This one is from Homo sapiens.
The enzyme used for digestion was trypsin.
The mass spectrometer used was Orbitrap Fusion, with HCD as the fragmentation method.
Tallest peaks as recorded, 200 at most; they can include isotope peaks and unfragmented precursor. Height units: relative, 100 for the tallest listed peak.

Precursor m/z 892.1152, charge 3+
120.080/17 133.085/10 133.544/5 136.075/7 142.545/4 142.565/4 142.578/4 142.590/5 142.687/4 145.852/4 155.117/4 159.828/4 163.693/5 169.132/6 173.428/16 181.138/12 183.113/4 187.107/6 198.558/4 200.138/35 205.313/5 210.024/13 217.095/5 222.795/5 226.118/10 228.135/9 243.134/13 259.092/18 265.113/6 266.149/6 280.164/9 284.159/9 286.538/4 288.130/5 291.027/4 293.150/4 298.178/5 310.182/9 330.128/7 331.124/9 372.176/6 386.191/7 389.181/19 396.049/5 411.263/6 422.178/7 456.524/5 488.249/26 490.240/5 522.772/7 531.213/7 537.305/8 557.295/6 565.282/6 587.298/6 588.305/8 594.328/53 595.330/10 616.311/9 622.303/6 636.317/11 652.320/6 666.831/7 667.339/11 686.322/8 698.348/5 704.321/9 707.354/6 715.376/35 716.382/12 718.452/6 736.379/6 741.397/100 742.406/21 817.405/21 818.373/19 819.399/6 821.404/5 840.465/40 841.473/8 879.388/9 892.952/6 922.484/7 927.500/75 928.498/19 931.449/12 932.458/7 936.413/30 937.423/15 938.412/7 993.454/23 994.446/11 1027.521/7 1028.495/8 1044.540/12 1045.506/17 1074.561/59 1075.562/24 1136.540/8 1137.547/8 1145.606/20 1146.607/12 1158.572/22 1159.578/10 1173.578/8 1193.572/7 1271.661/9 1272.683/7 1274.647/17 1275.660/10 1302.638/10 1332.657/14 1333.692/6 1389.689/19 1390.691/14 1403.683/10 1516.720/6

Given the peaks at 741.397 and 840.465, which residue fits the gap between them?
Gap: 99.068 | Match: valine (V) | Residue mass: 99.068

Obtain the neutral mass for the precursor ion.
The neutral mass is 2673.324 Da, from (m/z − 1.00728) × 3.

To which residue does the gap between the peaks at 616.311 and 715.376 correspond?
For a gap of 99.065, the match is valine (V), with residue mass 99.068.

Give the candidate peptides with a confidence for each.
NLPQYVSNELLEEAFSVFGQVER(+6.02)
Assignment confidence: 98%

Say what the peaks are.
741.397 is y6, 927.500 is y8, 1074.561 is y9, 594.328 is y5, 840.465 is y7, 200.138 is a2, 715.376 is b6, 488.249 is internal PQYV, 1075.562 is y9 isotope, 1158.572 is b10, 742.406 is y6 isotope, 1145.606 is y10, 389.181 is internal PQY, 928.498 is y8 isotope, 259.092 is internal EE, 1045.506 is b9, 1274.647 is y11, 120.080 is imm. F, 243.134 is internal EL, 716.382 is b6 isotope, 1146.607 is y10 isotope, 181.138 is y1, 1159.578 is b10 isotope, 1403.683 is y12, 226.118 is internal PQ, 595.330 is y5 isotope, 1275.660 is y11 isotope, 1271.661 is b11, 228.135 is b2, 331.124 is internal SNE, 616.311 is b5, 310.182 is y2, 537.305 is y4, 841.473 is y7 isotope, 330.128 is internal EEA, 136.075 is imm. Y, 372.176 is internal LEE, 187.107 is internal VS, 698.348 is b6-NH3, 293.150 is y2-NH3

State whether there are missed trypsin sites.
No.

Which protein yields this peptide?
Non-POU domain-containing octamer-binding protein (NONO, Q15233), residues 154 to 176.